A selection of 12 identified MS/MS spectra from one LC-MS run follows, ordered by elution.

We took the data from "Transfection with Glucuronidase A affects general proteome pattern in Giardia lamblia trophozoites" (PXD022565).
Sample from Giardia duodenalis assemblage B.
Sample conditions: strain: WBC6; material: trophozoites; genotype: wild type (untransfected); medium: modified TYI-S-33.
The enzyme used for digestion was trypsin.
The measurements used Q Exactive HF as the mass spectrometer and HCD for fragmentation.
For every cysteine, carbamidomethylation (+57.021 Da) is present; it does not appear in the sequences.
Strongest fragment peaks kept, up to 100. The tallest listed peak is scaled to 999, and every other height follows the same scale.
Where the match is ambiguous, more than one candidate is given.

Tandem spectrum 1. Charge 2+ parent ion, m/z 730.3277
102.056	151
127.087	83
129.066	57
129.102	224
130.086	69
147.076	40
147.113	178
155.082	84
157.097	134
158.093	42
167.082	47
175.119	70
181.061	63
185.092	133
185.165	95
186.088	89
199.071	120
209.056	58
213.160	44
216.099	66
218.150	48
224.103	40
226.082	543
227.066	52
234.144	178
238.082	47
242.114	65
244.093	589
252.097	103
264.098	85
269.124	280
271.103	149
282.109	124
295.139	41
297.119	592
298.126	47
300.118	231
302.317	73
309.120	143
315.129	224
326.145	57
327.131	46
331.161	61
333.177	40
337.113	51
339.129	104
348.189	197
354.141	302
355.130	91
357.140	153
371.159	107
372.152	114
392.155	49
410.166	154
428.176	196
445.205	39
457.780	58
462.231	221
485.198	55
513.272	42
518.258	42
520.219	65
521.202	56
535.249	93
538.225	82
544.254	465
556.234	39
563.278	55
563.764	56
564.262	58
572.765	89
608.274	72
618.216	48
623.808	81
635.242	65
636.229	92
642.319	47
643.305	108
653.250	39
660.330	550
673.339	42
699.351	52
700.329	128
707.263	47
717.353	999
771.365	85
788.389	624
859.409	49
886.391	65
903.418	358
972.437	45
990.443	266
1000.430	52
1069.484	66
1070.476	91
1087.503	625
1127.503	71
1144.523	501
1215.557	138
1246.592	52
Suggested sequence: ENAGPSDAGPTNNSK picked at isotope +1
Probability correct: 0.99
Fragment matches:
102.056 a1
127.087 internal GP-CO
129.066 internal AG
129.102 y1-H2O
130.086 y1-NH3
147.113 y1
155.082 internal GP
157.097 internal PS-CO
158.093 internal NA-CO
167.082 internal PS-H2O
185.092 internal PS
186.088 internal NA
216.099 a2
224.103 internal GPS-H2O
226.082 b2-H2O
227.066 b2-NH3
234.144 y2
242.114 internal GPS
244.093 b2
282.109 internal PSD-H2O
297.119 b3-H2O
300.118 internal PSD
315.129 b3
331.161 y3-NH3
348.189 y3
354.141 b4-H2O
357.140 internal GPSD
371.159 internal PSDA
372.152 b4
428.176 internal PSDAG
445.205 y4-NH3
462.231 y4
535.249 y11-H2O²⁺
538.225 b6-H2O
544.254 y11²⁺
556.234 b6
563.278 y5
563.764 y12-H2O²⁺
564.262 y12-H2O²⁺ M+1
572.765 y12²⁺
642.319 y6-H2O
643.305 y6-NH3
653.250 b7-H2O
660.330 y6
700.329 y7-NH3
717.353 y7
771.365 y8-NH3
788.389 y8
886.391 y9-NH3
903.418 y9
972.437 y10-H2O
990.443 y10
1069.484 y11-H2O
1070.476 y11-NH3
1087.503 y11
1127.503 y12-NH3
1144.523 y12
1215.557 y13

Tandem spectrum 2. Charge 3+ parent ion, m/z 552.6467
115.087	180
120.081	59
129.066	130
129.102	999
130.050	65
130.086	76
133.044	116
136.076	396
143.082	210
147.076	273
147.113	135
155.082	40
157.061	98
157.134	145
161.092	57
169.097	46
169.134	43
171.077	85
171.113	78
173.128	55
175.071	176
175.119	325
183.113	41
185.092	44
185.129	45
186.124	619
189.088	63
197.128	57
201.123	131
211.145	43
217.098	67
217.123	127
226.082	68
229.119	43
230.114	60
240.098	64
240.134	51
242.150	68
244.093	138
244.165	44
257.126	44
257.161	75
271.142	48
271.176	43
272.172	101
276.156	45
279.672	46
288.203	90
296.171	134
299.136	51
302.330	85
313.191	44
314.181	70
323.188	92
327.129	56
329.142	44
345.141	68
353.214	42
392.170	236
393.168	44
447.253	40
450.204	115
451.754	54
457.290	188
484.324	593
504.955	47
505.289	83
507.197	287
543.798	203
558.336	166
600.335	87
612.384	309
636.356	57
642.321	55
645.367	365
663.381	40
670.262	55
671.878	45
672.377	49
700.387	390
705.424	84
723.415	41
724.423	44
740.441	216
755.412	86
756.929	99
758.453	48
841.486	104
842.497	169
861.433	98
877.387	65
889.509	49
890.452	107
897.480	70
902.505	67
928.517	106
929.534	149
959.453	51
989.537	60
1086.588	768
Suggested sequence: AAIGAGKPSGSISTGKPR picked at isotope +1
Probability correct: 0.99
Fragment matches:
115.087 a2
143.082 b2
175.119 y1
242.150 internal AIG
257.161 internal AGK
272.172 y2
279.672 y5²⁺
313.191 b4
314.181 y6-H2O²⁺
323.188 y6²⁺
451.754 y9²⁺
457.290 y4
504.955 y16³⁺
505.289 y16³⁺ M+1
543.798 y11²⁺
558.336 y5
636.356 y13²⁺
645.367 y6
671.878 y14²⁺
672.377 y14²⁺ M+1
700.387 y15²⁺
740.441 y7-H2O
756.929 y16²⁺
758.453 y7
897.480 b11
902.505 y9
989.537 y10
1086.588 y11

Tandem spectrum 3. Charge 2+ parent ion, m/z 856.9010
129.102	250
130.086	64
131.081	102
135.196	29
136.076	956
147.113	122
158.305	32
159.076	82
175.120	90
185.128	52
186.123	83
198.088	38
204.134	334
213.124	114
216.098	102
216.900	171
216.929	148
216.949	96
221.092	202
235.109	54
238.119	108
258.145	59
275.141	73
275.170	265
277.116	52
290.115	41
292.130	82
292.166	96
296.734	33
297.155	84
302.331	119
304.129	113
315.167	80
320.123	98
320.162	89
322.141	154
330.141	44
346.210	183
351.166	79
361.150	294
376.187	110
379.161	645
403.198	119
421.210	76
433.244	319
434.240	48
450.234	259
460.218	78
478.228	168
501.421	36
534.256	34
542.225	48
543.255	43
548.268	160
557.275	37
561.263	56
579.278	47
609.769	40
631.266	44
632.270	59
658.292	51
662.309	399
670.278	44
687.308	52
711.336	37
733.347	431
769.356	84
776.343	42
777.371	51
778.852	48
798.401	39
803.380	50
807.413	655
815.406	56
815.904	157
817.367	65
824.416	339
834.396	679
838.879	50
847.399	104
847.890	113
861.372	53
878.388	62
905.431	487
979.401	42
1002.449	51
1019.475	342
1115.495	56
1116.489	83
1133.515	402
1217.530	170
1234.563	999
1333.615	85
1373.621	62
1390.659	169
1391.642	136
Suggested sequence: SAYGVTNNATANDSAAGK picked at isotope +1
Probability correct: 0.99
Fragment matches:
129.102 y1-H2O
130.086 y1-NH3
131.081 a2
136.076 imm Y
147.113 y1
159.076 b2
186.123 y2-H2O
198.088 internal TN-H2O
204.134 y2
216.098 internal TN
221.092 internal YG
235.109 internal AY
258.145 y3-NH3
275.170 y3
292.130 internal AYG
297.155 internal VTN-H2O
304.129 b3-H2O
315.167 internal VTN
320.162 internal YGV
322.141 b3
330.141 internal TNN
346.210 y4
351.166 a4
361.150 b4-H2O
379.161 b4
421.210 internal YGVT
433.244 y5
450.234 a5
460.218 b5-H2O
478.228 b5
548.268 y6
561.263 b6-H2O
579.278 b6
662.309 y7
687.308 y15-NH3²⁺
733.347 y8
777.371 y16²⁺
817.367 y9-NH3
834.396 y9
847.399 p-H2O²⁺
847.890 p-NH3²⁺
861.372 b9-NH3
878.388 b9
905.431 y10
1002.449 y11-NH3
1019.475 y11
1115.495 y12-H2O
1116.489 y12-NH3
1133.515 y12
1217.530 y13-NH3
1234.563 y13
1333.615 y14
1373.621 y15-NH3
1390.659 y15

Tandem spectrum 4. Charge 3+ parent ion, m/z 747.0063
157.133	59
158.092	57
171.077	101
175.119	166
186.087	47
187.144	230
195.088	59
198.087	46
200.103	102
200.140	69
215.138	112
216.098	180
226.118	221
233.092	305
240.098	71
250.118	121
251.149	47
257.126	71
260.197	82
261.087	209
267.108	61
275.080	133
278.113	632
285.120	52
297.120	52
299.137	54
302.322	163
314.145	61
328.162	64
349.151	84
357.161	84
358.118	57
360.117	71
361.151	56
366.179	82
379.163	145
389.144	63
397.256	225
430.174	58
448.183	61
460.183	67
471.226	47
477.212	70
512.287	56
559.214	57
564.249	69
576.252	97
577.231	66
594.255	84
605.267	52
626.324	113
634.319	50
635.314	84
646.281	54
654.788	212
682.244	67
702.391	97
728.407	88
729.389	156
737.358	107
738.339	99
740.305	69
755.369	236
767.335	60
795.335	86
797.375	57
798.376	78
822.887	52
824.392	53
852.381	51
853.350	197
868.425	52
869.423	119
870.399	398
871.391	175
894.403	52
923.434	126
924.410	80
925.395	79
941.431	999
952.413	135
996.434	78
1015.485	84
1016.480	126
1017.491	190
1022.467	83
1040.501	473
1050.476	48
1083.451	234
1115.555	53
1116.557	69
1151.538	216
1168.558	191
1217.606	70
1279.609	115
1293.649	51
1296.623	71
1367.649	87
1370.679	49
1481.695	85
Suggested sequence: YNTSQYNAQQVADENDHLK picked at isotope +1
Probability correct: 0.99
Fragment matches:
158.092 internal NA-CO
186.087 internal NA
198.087 internal NT-H2O
200.103 internal AQ
216.098 internal NT
250.118 a2
251.149 internal HL
257.126 internal QQ
260.197 y2
261.087 b2-NH3
278.113 b2
314.145 internal NAQ
328.162 internal AQQ
349.151 internal YNA
361.151 b3-H2O
366.179 internal DHL
379.163 b3
397.256 y3
448.183 b4-H2O
471.226 y8²⁺
477.212 internal QYNA
512.287 y4
576.252 b5-H2O
577.231 b5-NH3
594.255 b5
626.324 y5
737.358 y6-H2O
738.339 y6-NH3
755.369 y6
822.887 y14²⁺
852.381 y7-H2O
853.350 b7-H2O
870.399 y7
923.434 y8-H2O
924.410 y8-NH3
941.431 y8
1040.501 y9
1151.538 y10-NH3
1168.558 y10
1279.609 y11-NH3
1296.623 y11
1367.649 y12
1481.695 y13

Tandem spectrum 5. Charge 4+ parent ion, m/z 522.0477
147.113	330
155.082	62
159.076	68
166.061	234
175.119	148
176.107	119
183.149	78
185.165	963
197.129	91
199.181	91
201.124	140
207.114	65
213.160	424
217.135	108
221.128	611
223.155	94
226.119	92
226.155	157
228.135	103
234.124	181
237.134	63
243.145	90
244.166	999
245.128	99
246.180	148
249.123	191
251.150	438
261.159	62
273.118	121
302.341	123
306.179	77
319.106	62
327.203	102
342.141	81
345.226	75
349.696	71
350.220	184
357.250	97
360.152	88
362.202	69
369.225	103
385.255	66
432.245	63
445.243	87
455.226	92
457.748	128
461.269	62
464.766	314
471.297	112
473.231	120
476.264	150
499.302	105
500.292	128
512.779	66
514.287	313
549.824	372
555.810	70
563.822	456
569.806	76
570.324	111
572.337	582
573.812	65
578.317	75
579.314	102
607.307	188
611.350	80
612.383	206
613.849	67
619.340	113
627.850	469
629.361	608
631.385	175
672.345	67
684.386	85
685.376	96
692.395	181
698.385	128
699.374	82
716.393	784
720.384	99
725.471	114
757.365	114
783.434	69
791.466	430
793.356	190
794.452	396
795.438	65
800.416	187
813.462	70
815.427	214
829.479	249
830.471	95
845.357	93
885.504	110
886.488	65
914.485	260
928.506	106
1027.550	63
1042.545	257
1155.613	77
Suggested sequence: VINKDGRPFVQLSGTNLPK picked at isotope +2
Probability correct: 0.99
Fragment matches:
147.113 y1
159.076 internal GT
185.165 a2
201.124 internal LS
213.160 b2
217.135 internal PF-CO
226.155 y2-H2O
228.135 internal IN
243.145 internal NK
244.166 y2
245.128 internal PF
273.118 internal GTN
306.179 y6-H2O²⁺
327.203 b3
349.696 y7-H2O²⁺
357.250 y3
360.152 internal SGTN
432.245 b8-NH3²⁺
471.297 y4
514.287 b9²⁺
563.822 b10²⁺
570.324 b5
572.337 y5
611.350 y6-H2O
619.340 b11-NH3²⁺
627.850 b11²⁺
629.361 y6
684.386 b12²⁺
698.385 y7-H2O
699.374 y7-NH3
716.393 y7
829.479 y8

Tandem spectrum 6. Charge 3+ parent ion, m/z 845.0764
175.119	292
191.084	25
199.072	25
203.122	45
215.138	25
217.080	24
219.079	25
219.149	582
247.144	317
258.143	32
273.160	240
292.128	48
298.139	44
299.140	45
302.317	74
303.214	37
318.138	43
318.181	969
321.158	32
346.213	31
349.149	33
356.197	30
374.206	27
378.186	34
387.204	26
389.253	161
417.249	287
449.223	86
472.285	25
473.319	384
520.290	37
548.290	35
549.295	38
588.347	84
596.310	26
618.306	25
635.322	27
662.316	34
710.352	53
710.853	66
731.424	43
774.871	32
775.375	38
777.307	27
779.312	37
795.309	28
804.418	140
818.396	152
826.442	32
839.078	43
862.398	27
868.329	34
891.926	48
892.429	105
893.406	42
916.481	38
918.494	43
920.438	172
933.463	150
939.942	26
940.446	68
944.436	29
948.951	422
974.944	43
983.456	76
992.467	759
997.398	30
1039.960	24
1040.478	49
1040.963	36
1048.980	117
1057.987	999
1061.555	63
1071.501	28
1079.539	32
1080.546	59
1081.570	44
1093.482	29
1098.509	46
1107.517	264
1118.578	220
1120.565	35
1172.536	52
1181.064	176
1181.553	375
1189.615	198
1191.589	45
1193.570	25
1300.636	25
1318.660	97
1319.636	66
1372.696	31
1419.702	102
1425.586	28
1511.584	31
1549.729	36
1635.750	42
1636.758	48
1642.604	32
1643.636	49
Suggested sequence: AVFVMSGGFSETEAGKESEDGLKR picked at isotope +2
Probability correct: 0.99
Fragment matches:
175.119 y1
191.084 internal MS-CO
199.072 internal SE-H2O
217.080 internal SE
219.079 internal MS
219.149 internal VF-CO
247.144 internal VF
258.143 internal KE
292.128 internal GFS
303.214 y2
318.181 b3
346.213 internal VFV
349.149 internal SGGF
378.186 internal FVM
389.253 a4
417.249 b4
473.319 y4
548.290 b5
549.295 b5 M+1
588.347 y5
635.322 b6
710.352 y13²⁺
710.853 y13²⁺ M+1
774.871 y14²⁺
775.375 y14²⁺ M+1
804.418 y7
818.396 y15²⁺
891.926 y16²⁺
892.429 y16²⁺ M+1
920.438 y17²⁺
933.463 y8
939.942 y18-H2O²⁺
940.446 y18-NH3²⁺
948.951 y18²⁺
983.456 b10
992.467 y19²⁺
1048.980 y20-H2O²⁺
1057.987 y20²⁺
1061.555 y9
1098.509 y21-H2O²⁺
1107.517 y21²⁺
1118.578 y10
1172.536 y22-NH3²⁺
1181.064 y22²⁺
1189.615 y11
1300.636 y12-H2O
1318.660 y12
1419.702 y13

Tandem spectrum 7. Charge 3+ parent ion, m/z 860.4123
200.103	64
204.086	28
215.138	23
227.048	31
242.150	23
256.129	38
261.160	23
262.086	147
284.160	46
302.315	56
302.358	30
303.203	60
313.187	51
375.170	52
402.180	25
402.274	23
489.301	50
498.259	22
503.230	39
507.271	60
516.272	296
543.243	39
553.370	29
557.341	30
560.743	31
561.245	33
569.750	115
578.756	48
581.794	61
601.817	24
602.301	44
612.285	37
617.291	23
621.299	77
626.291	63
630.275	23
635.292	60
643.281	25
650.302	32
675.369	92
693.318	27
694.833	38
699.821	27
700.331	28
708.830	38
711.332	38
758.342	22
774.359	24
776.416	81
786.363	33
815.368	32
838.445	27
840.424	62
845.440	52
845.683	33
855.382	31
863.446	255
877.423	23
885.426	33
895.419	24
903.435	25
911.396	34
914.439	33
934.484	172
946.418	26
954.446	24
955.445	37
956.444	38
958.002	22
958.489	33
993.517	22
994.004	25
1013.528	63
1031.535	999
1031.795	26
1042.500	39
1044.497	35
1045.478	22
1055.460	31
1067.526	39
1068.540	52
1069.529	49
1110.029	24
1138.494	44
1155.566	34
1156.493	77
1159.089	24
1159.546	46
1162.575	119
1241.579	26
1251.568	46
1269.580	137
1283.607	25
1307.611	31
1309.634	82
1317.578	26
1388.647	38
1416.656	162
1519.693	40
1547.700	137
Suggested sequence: TCLQVGDHGSTLFMPASTGESVGVK picked at isotope +1
Probability correct: 0.99
Fragment matches:
215.138 internal TL
242.150 internal LQ
256.129 internal PAS
261.160 internal LF
262.086 b2
303.203 y3
375.170 b3
402.180 internal CLQ
402.274 y4
489.301 y5
503.230 b4
507.271 y11-H2O²⁺
516.272 y11²⁺
543.243 internal PASTGE
569.750 b11-H2O²⁺
578.756 b11²⁺
581.794 y12²⁺
602.301 b5
626.291 b12-H2O²⁺
635.292 b12²⁺
675.369 y7
699.821 b13-H2O²⁺
700.331 b13-NH3²⁺
708.830 b13²⁺
774.359 b7
776.416 y8
845.440 y9-H2O
863.446 y9
911.396 b8
934.484 y10
1013.528 y11-H2O
1031.535 y11
1045.478 b20²⁺
1055.460 b10
1138.494 b11-H2O
1156.493 b11
1159.089 y23²⁺
1162.575 y12
1251.568 b12-H2O
1269.580 b12
1309.634 y13
1416.656 b13
1547.700 b14

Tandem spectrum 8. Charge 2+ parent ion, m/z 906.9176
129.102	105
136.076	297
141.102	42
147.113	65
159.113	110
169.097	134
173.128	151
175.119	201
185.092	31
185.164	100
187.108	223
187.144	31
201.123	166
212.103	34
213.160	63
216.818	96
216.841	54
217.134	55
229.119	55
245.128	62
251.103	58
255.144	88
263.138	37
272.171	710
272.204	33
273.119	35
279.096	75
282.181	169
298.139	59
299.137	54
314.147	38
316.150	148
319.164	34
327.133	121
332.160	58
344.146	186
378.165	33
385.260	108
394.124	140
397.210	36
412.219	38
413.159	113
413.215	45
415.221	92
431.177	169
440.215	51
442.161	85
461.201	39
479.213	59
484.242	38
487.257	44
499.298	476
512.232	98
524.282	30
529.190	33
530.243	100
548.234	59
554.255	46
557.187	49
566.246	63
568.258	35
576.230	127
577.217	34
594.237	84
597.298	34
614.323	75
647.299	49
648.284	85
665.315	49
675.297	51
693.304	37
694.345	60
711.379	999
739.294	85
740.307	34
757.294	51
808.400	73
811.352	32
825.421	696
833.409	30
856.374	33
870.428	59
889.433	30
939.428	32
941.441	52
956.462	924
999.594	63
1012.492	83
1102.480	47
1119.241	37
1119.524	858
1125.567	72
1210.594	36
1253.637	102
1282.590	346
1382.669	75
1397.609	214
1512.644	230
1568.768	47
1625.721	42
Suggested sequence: VSLDDYYMNPDNIPR picked at isotope +1
Probability correct: 0.99
Fragment matches:
136.076 imm Y
159.113 a2
169.097 b2-H2O
173.128 internal SL-CO
175.119 y1
187.108 b2
201.123 internal SL
212.103 internal NP
229.119 internal LD
251.103 internal DY-CO
255.144 y2-NH3
272.171 y2
279.096 internal DY
282.181 b3-H2O
298.139 internal SLD-H2O
299.137 internal YY-CO
316.150 internal SLD
327.133 internal YY
344.146 internal LDD
385.260 y3
394.124 internal DDY
397.210 b4-H2O
413.215 y7²⁺
415.221 b4
431.177 internal SLDD
440.215 internal PDNI
442.161 internal DYY
499.298 y4
512.232 b5-H2O
530.243 b5
557.187 internal DDYY
597.298 y5-NH3
614.323 y5
665.315 a6
675.297 b6-H2O
693.304 b6
694.345 y6-NH3
711.379 y6
808.400 y7-NH3
825.421 y7
856.374 b7
939.428 y8-NH3
956.462 y8
1119.524 y9
1282.590 y10
1397.609 y11
1512.644 y12
1625.721 y13

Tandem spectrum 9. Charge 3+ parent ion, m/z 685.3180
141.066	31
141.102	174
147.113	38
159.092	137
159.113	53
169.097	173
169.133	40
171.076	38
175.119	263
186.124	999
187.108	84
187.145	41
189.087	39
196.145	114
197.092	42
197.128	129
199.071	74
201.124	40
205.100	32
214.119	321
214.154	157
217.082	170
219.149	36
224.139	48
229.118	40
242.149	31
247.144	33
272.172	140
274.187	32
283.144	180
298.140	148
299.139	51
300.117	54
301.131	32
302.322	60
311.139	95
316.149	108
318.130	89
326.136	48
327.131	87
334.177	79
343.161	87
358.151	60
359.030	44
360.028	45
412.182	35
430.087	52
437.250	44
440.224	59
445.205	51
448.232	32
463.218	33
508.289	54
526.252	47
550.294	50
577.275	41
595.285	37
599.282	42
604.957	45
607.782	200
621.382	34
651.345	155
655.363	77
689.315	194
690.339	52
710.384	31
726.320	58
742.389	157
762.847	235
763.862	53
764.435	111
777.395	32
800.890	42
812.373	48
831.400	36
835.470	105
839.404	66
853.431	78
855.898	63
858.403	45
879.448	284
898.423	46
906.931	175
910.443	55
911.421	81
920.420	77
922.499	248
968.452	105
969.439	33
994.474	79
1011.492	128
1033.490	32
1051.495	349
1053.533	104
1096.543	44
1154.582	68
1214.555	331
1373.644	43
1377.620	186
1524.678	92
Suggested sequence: NVESVFYYGDHSFAYVR picked at isotope +1
Probability correct: 0.99
Fragment matches:
159.113 internal SV-CO
169.097 internal SV-H2O
175.119 y1
186.124 a2
187.108 internal SV
189.087 internal ES-CO
197.092 b2-NH3
199.071 internal ES-H2O
201.124 internal VE-CO
214.119 b2
217.082 internal ES
219.149 internal VF-CO
229.118 internal VE
247.144 internal VF
274.187 y2
283.144 internal FY-CO
298.140 internal VES-H2O
299.139 internal YY-CO
311.139 internal FY
316.149 internal VES
326.136 b3-NH3
327.131 internal YY
334.177 internal SVF
343.161 b3
412.182 b4-H2O
437.250 y3
440.224 y7²⁺
463.218 internal ESVF
508.289 y4
526.252 y9²⁺
607.782 y10²⁺
689.315 y11²⁺
742.389 y6
762.847 y12²⁺
855.898 y14²⁺
879.448 y7
911.421 y15-H2O²⁺
920.420 y15²⁺
994.474 y8
1033.490 y9-H2O
1051.495 y9
1214.555 y10
1377.620 y11
1524.678 y12

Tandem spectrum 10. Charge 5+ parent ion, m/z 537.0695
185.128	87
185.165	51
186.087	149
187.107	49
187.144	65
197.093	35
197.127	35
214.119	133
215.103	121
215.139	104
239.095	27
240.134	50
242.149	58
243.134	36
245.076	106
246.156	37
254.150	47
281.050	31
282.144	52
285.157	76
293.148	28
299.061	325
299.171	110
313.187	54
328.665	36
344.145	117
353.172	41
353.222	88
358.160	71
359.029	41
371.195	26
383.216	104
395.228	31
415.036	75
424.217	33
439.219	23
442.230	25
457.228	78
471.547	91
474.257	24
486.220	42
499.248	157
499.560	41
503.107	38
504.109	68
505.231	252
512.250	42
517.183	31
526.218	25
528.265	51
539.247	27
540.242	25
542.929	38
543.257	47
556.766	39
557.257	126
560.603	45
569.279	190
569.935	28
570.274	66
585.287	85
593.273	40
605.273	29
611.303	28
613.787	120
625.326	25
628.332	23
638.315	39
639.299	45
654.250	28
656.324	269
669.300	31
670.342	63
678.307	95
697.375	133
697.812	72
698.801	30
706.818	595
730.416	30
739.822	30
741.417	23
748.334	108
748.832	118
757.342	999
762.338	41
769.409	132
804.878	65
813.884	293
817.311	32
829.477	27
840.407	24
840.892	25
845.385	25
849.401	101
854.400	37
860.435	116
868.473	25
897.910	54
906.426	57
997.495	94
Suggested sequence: VDELQALVNALTGENDHYKGEHAR picked at isotope +2
Probability correct: 0.99
Fragment matches:
185.128 internal AL
186.087 internal NA
187.107 a2
187.144 internal LT-CO
197.093 b2-H2O
197.127 internal LT-H2O
214.119 internal VN
215.103 b2
215.139 internal LT
242.149 internal LQ
243.134 internal EL
245.076 internal DE
246.156 y2
285.157 internal VNA
299.171 internal NAL
313.187 internal LQA
344.145 b3
358.160 internal DEL
383.216 y3
439.219 b4-H2O
442.230 internal ELQA
457.228 b4
471.547 y12³⁺
486.220 internal DELQ
499.248 y8²⁺
505.231 y13³⁺
542.929 y14³⁺
556.766 y9²⁺
569.279 y5
585.287 b5
605.273 y10-NH3²⁺
613.787 y10²⁺
628.332 a6
638.315 b6-H2O
639.299 b6-NH3
656.324 b6
669.300 y11-H2O²⁺
678.307 y11²⁺
697.375 y6
697.812 y12-H2O²⁺
706.818 y12²⁺
741.417 a7
748.334 y13-H2O²⁺
748.832 y13-NH3²⁺
757.342 y13²⁺
769.409 b7
804.878 y14-H2O²⁺
813.884 y14²⁺
840.892 y15-NH3²⁺
849.401 y15²⁺
860.435 y7
868.473 b8
897.910 y16-NH3²⁺
906.426 y16²⁺
997.495 y8

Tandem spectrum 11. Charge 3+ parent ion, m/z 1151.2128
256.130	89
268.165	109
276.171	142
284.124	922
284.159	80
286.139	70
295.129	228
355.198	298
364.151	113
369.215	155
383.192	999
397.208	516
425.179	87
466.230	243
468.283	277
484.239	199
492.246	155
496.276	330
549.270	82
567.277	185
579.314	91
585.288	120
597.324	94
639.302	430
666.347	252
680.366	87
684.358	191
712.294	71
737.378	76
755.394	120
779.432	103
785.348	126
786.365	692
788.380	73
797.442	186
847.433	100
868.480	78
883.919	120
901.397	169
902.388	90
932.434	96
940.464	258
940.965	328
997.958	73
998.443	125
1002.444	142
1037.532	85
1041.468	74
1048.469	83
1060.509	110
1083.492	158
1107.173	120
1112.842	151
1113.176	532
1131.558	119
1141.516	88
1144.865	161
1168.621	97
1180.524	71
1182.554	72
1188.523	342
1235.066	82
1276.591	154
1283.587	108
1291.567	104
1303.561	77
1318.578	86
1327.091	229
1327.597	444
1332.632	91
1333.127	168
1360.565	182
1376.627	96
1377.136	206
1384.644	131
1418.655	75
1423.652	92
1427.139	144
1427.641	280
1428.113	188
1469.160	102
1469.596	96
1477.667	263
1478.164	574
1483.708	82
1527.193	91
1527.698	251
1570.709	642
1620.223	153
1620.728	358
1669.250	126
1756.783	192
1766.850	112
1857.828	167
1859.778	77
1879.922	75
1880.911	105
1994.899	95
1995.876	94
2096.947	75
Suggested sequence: IPGEVTTVANSVWTHTGEPLGDWTDFKSEFE picked at isotope +2
Probability correct: 0.99
Fragment matches:
268.165 b3
276.171 internal FK
284.124 internal PGE
286.139 internal GEV
295.129 y2
364.151 internal TDF
369.215 a4
383.192 internal PGEV
397.208 b4
425.179 internal HTGE
468.283 a5
484.239 internal PGEVT
492.246 internal TDFK
496.276 b5
579.314 b6-H2O
585.288 internal PGEVTT
597.324 b6
639.302 y5
680.366 b7-H2O
779.432 b8-H2O
786.365 y6
797.442 b8
847.433 b16²⁺
868.480 b9
901.397 y7
940.464 b18²⁺
940.965 b18²⁺ M+1
997.958 y17²⁺
1002.444 y8
1048.469 y18²⁺
1131.558 b22²⁺
1141.516 y19²⁺
1144.865 p-NH3³⁺
1168.621 b12
1188.523 y9
1291.567 y22²⁺
1303.561 y10
1318.578 y23-NH3²⁺
1327.091 y23²⁺
1327.597 y23²⁺ M+1
1332.632 b25²⁺
1333.127 b25²⁺ M+1
1360.565 y11
1376.627 y24²⁺
1377.136 y24²⁺ M+1
1418.655 y25-NH3²⁺
1427.139 y25²⁺
1427.641 y25²⁺ M+1
1469.160 y26-NH3²⁺
1477.667 y26²⁺
1478.164 y26²⁺ M+1
1527.193 y27²⁺
1527.698 y27²⁺ M+1
1570.709 y13
1620.223 y29²⁺
1620.728 y29²⁺ M+1
1756.783 y15
1857.828 y16
1879.922 b18
1880.911 b18 M+1
1994.899 y17

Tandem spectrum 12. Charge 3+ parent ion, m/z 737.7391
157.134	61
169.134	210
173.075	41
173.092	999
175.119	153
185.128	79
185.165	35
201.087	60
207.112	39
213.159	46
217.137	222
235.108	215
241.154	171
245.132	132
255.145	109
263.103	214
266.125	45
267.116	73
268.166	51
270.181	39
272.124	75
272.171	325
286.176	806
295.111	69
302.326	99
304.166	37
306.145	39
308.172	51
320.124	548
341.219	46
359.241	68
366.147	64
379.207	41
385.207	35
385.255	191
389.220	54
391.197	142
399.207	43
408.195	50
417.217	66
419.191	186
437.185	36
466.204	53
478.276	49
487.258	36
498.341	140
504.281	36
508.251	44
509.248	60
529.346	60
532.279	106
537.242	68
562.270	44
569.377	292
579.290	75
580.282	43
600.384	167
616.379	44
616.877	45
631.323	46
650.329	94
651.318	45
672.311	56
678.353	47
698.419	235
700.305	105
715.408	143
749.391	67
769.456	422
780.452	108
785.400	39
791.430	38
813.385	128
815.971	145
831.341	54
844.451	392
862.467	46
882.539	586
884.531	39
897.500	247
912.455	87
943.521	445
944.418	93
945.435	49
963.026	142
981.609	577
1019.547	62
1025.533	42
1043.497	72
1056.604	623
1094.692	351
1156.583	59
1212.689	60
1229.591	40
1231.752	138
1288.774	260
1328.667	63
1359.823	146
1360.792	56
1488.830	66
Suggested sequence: TALMYAAEAGHLVIAEALLPR picked at isotope +1
Probability correct: 0.99
Fragment matches:
157.134 internal AL-CO
173.092 b2
175.119 y1
185.128 internal AL
185.165 internal LV-CO
201.087 internal AE
207.112 internal YA-CO
213.159 internal LV
217.137 internal LM-CO
235.108 internal YA
245.132 internal LM
255.145 y2-NH3
266.125 internal AGH
267.116 internal MY-CO
268.166 b3-H2O
272.124 internal AAE
272.171 y2
286.176 b3
295.111 internal MY
306.145 internal YAA
308.172 internal GHL
366.147 internal MYA
379.207 internal AGHL
385.207 internal IAEA
385.255 y3
389.220 a4
399.207 b4-H2O
408.195 internal LMY
417.217 b4
437.185 internal MYAA
498.341 y4
562.270 b5-H2O
569.377 y5
580.282 b5
616.379 y11²⁺
616.877 y11²⁺ M+1
651.318 b6
698.419 y6
769.456 y7
780.452 y15²⁺
815.971 y16²⁺
882.539 y8
897.500 y17²⁺
963.026 y18²⁺
981.609 y9
1094.692 y10
1229.591 b12
1231.752 y11
1288.774 y12
1328.667 b13
1359.823 y13